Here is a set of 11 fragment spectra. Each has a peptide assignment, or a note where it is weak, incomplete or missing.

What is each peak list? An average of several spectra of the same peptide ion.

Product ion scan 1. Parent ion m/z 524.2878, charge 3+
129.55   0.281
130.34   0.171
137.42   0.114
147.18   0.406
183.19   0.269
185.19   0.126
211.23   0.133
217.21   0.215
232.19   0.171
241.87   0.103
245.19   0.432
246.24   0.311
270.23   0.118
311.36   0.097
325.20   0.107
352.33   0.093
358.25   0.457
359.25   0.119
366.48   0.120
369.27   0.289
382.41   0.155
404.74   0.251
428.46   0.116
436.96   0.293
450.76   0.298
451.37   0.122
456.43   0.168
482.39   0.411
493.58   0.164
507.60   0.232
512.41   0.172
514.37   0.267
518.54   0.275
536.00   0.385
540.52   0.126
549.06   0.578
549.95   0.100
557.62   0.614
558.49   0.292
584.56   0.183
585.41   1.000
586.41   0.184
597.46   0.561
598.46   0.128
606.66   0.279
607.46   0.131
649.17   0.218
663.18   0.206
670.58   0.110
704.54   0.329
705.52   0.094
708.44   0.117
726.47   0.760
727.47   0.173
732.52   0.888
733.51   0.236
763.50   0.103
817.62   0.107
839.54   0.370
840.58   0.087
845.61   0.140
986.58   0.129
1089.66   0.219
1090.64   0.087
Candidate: RIPFAFLEDIHGR (0.99)
What each peak is:
y3++ 185.19
y2 232.19
y4++ 241.87
b2 270.23
y3 369.27
y4 482.39
b4 514.37
precursor-H2O+++ 518.54
b5 585.41
b5 M+1 586.41
y5 597.46
y5 M+1 598.46
b11++ 670.58
y6 726.47
y6 M+1 727.47
b6 732.52
b6 M+1 733.51
y7 839.54
y7 M+1 840.58
b7 845.61
y8 986.58
b9 1089.66
b9 M+1 1090.64

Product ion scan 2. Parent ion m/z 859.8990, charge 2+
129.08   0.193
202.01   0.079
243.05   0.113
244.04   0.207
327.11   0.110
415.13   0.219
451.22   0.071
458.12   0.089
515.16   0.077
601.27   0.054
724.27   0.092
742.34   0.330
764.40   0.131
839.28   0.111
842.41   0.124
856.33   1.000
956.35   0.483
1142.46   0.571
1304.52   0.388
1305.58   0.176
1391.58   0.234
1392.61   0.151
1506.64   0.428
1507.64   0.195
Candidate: VLNSYWVN[Deamidated]EDSTYK (0.85)
What each peak is:
y1-H2O 129.08
b3 327.11
y6-H2O 724.27
y6 742.34
y7-H2O 839.28
y8 956.35
y9 1142.46
y10 1305.58
b12-H2O 1391.58
y12 1506.64
y12 M+1 1507.64

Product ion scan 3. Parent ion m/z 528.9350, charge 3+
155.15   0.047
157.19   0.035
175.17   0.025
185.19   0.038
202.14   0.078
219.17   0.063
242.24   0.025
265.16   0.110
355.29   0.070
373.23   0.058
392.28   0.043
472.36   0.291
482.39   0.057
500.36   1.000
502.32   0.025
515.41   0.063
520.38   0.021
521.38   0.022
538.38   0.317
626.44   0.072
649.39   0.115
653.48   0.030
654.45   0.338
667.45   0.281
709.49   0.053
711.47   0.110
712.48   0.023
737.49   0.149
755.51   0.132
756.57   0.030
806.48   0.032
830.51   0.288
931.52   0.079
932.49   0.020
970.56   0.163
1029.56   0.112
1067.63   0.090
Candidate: RLTEPGTYEYLDK (0.90)
What each peak is:
a2 242.24
a4 472.36
b4-H2O 482.39
b4 500.36
b9-H2O++ 515.41
y4-H2O 520.38
y4-NH3 521.38
y4 538.38
y5-H2O or y11-H2O++ 649.39
b11-H2O++ 653.48
b6 654.45
y5 667.45
b7-H2O 737.49
b7 755.51
b7 M+1 756.57
y6 830.51
y7 931.52
y7 M+1 932.49
y8-H2O 970.56
b9-H2O 1029.56
y9-H2O 1067.63

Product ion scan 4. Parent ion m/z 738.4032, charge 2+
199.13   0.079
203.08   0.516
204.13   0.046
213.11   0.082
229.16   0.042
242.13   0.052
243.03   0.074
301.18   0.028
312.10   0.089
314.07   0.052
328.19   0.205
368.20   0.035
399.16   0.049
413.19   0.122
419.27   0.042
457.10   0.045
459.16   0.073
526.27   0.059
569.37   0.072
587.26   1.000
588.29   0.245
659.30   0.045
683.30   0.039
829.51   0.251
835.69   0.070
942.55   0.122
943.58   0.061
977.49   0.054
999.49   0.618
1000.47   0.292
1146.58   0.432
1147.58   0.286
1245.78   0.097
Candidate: TEVFGLEIPTEIK (0.99)
What each peak is:
a2 203.08
b2-H2O 213.11
y2-H2O 242.13
y2-NH3 243.03
b3-H2O 312.10
b4-H2O 459.16
y5-H2O 569.37
y5 587.26
y5 M+1 588.29
y6-NH3 683.30
y7 829.51
y8 942.55
y8 M+1 943.58
y9 999.49
y9 M+1 1000.47
y10 1146.58
y10 M+1 1147.58
y11 1245.78

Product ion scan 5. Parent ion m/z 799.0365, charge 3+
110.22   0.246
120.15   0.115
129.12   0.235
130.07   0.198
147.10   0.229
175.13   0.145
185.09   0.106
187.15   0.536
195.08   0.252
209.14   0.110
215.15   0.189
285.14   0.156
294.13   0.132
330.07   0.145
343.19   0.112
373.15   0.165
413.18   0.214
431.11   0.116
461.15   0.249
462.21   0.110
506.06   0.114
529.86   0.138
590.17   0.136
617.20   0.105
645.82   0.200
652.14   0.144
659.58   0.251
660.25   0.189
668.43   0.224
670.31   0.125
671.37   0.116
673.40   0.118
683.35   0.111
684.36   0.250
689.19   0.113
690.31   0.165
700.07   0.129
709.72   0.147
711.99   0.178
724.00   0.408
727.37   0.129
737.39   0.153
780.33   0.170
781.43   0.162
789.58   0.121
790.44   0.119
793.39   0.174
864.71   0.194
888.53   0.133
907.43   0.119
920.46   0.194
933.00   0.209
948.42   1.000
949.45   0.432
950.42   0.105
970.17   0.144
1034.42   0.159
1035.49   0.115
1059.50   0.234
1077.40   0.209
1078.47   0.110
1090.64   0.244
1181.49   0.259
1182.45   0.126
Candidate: TLDTVHHDDFHQPN[Deamidated]FEGGSIK (0.65); else TLDTVHHDDFHQ[Deamidated]PNFEGGSIK (0.30)
From protein: Phospholipase D alpha 1 (PLD1, Q43270)
Protein's organism: Zea mays
What each peak is for the leading candidate:
imm. F 120.15
y1-H2O 129.12
y1 147.10
a2 187.15
b2 215.15
b3 330.07
b4-H2O 413.18
b4 431.11
y5 461.15
y6 590.17
b11++ 660.25
b12++ 724.00
y7 737.39
y9 949.45
y9 M+1 950.42
b9 1034.42
b9 M+1 1035.49
b19-H2O++ or y10-H2O 1059.50
b10 1181.49
b10 M+1 1182.45

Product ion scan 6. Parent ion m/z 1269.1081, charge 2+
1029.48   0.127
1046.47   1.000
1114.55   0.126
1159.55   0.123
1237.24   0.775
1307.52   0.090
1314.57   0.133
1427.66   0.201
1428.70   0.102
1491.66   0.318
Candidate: SVEM[Oxidation]HHEALQEALPGDNVGFNVK (0.60)
What each peak is:
y10-NH3 1029.48
y10 1046.47
y11 1159.55
b11 1307.52
b13 1491.66

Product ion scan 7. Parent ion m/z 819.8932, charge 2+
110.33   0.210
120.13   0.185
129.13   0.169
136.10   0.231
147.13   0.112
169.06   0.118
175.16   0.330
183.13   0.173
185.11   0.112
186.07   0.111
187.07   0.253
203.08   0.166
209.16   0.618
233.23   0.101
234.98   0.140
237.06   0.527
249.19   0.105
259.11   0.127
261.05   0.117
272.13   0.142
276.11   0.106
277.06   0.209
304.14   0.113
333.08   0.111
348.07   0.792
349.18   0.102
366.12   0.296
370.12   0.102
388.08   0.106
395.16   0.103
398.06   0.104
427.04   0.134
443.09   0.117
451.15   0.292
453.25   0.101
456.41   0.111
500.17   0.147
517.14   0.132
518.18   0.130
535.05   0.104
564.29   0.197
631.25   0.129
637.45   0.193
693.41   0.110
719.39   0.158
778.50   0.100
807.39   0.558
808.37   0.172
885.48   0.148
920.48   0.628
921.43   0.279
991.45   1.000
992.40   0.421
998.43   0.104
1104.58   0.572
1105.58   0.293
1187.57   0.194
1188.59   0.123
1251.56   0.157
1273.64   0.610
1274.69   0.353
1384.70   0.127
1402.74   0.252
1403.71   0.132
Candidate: SN[Deamidated]GQM[Oxidation]LAINEIFER (0.98)
What each peak is:
imm. F 120.13
y1 175.16
b2-H2O 185.11
b2 203.08
y2 304.14
b4-H2O 370.12
b4 388.08
y3 451.15
b5-H2O 517.14
b5 535.05
y4 564.29
b6-NH3 631.25
y5 693.41
b7 719.39
y6 807.39
y6 M+1 808.37
y7 920.48
y7 M+1 921.43
y8 991.45
y8 M+1 992.40
y9 1104.58
y9 M+1 1105.58
y10 1251.56

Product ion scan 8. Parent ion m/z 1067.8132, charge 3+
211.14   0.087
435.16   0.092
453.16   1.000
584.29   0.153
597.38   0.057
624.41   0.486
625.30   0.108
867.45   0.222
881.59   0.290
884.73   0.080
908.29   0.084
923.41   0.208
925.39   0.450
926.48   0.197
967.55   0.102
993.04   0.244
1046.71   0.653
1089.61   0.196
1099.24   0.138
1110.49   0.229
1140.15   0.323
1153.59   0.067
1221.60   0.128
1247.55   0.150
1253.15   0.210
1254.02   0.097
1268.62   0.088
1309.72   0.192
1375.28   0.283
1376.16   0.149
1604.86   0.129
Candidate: RPEEIGAGDQGHM[Oxidation]FGYATDETPELMPLSH (0.90)
What each peak is:
y4-H2O 435.16
y4 453.16
y5 584.29
a5 597.38
b12++ 624.41
b16++ 881.59
y8 923.41
b9 925.39
b9 M+1 926.48
b18++ 967.55
y18++ 1046.71
b20++ 1089.61
b11 1110.49
b21++ 1140.15
y10 1153.59
b12 1247.55
b23++ 1253.15
y11 1268.62
b24++ 1309.72
b25++ 1375.28

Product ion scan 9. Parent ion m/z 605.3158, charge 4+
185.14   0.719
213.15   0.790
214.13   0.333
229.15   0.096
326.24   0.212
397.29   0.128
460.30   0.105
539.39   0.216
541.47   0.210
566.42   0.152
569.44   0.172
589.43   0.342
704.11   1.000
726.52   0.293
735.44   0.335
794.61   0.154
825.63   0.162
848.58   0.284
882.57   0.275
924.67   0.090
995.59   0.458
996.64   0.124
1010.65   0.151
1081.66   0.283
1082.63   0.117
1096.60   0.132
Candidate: VLVNIEQ[Deamidated]QSPDIAQGVHGHFTK (0.30); else VLVNIEQQSPDIAQ[Deamidated]GVHGHFTK (0.20); else VLVNIEQQ[Deamidated]SPDIAQGVHGHFTK (0.20); else VLVN[Deamidated]IEQQSPDIAQGVHGHFTK (0.15)
What each peak is for the leading candidate:
a2 185.14
b2 213.15
b5 539.39
y10++ or y15+++ 541.47
y5 589.43
y13++ 704.11
y6 726.52
y7 825.63
y8 882.57
b9-NH3 995.59
b9-NH3 M+1 996.64
y9 1010.65
y10 1081.66
y10 M+1 1082.63

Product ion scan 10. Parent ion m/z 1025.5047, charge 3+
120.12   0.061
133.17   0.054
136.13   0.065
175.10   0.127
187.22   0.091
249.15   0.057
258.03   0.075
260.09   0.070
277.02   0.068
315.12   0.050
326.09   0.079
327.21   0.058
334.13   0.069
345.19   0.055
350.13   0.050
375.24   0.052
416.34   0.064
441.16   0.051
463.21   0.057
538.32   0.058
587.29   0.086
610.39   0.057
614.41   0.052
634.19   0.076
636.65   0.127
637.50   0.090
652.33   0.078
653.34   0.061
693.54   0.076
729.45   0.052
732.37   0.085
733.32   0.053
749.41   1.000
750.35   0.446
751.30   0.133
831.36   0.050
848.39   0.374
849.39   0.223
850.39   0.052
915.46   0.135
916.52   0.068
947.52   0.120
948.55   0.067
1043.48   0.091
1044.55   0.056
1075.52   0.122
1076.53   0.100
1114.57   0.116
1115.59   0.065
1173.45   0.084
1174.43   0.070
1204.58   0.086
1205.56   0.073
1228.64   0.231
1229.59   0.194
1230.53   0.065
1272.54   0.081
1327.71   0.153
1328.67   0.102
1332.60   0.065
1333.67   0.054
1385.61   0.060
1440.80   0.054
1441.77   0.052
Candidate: TLC[Carbamidomethyl]EDNDPLDVLILMQEQVVPGC[Carbamidomethyl]FLR (0.99)
What each peak is:
imm. F 120.12
y1 175.10
a2 187.22
y9++ 538.32
b10++ 587.29
y5 652.33
y6-NH3 or y12++ 732.37
y6 749.41
y6 M+1 750.35
y7 848.39
y7 M+1 849.39
y8 947.52
y8 M+1 948.55
y9 1075.52
y9 M+1 1076.53
b10 1173.45
b10 M+1 1174.43
y10 1204.58
y10 M+1 1205.56
y21++ 1228.64
b11 1272.54
y11 1332.60
y11 M+1 1333.67
b12 1385.61

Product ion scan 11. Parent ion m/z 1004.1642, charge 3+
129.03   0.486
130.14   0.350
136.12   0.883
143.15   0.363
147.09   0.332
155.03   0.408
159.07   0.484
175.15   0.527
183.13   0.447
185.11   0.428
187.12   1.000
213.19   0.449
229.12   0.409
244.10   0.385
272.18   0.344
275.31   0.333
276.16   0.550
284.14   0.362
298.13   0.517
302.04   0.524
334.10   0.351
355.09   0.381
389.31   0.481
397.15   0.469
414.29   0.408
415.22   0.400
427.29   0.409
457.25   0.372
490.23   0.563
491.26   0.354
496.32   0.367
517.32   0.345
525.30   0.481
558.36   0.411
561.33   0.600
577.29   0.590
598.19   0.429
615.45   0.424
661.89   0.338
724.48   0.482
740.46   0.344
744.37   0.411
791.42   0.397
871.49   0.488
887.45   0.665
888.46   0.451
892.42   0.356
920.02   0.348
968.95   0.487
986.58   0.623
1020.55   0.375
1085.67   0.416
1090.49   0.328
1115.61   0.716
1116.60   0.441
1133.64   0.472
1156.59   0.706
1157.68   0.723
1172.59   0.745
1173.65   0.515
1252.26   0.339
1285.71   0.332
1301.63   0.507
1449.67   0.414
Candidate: TLSSTAQ[Deamidated]TTIEIDSLFEGIDFYSTITR (0.99)
What each peak is:
imm. Y 136.12
y1 175.15
a2 187.12
y2 276.16
b3-H2O 284.14
y3 389.31
b5 or y4 490.23
b6 561.33
y5 577.29
y6 740.46
b8 791.42
y7 887.45
y7 M+1 888.46
b9 892.42
b17++ 920.02
y9 1115.61
y9 M+1 1116.60
y10 1172.59
y10 M+1 1173.65
y11 1301.63
b14 1449.67

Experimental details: The biological material was derived from Zea mays. Fragmentation was done with HCD. Low-resolution MS/MS; allow 0.5 m/z on fragment masses.